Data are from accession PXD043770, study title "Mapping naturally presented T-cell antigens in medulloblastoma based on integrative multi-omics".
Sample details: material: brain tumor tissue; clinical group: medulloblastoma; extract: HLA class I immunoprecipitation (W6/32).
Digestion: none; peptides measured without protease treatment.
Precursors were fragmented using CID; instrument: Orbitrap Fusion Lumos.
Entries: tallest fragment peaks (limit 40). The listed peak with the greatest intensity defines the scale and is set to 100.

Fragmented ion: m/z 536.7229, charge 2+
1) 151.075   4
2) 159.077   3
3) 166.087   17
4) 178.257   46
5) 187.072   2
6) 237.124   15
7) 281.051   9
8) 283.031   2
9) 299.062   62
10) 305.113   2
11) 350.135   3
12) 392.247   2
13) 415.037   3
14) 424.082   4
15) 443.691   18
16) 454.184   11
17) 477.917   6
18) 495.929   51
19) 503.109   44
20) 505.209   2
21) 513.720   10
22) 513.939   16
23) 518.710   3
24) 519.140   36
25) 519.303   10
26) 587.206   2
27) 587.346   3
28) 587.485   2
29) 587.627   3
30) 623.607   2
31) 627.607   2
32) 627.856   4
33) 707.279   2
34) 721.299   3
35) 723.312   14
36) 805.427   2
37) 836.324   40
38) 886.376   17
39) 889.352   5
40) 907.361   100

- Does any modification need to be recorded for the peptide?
  Nope.

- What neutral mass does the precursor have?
  1071.431 Da, obtained as 2 × (m/z − 1.00728).

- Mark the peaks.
  b(8) at 907.361 | b(7) at 836.324 | y(7) 2+ at 443.691 | y(7) at 886.376 | y(1) at 166.087 | y(2) at 237.124 | y(6) at 723.312 | b(8) 2+ at 454.184 | b(8)-H2O at 889.352 | b(3) at 350.135 | a(2) at 159.077 | b(6) at 707.279 | b(2) at 187.072

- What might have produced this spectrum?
  DAYGHYEAF [confident, 99%]

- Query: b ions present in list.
  b2, b3, b6, b7 and b8.

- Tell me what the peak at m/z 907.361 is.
  That peak, m/z 907.361, is b(8): the first 8 residues (DAYGHYEA), charge 1+.

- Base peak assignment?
  m/z: 907.361 | Ion: b(8) | Description: the first 8 residues (DAYGHYEA), charge 1+

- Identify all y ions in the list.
  y1, y2, y6 and y7.